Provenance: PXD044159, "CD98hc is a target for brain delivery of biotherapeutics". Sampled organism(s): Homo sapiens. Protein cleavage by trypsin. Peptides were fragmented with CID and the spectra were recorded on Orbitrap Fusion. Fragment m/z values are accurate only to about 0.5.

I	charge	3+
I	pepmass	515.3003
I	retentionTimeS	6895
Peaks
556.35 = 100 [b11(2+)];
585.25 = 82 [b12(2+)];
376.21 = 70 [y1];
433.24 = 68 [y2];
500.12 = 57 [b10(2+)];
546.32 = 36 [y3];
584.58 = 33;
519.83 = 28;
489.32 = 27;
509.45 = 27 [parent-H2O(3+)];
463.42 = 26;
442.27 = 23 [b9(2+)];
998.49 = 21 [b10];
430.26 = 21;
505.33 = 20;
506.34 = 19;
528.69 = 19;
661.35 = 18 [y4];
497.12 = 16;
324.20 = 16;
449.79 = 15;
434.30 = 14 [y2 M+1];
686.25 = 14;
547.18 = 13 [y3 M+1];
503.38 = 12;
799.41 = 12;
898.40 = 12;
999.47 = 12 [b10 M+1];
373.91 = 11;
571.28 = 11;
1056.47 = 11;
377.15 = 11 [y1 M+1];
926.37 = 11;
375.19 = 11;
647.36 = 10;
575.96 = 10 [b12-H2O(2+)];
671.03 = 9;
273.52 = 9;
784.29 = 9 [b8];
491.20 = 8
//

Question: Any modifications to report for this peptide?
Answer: Yes (a TMT 6/10/11-plex tag on K13).

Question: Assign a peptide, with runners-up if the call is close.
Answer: QLGGSVELVDIGK[TMT6plex]
P(correct): 99%

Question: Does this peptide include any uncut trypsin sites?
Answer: No missed sites.

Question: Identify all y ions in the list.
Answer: y1, y2, y3 and y4.

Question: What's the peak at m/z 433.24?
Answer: m/z 433.24 is y2: the last 2 residues (GK), charge 1+.

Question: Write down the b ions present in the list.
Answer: b8, b9, b10, b11 and b12.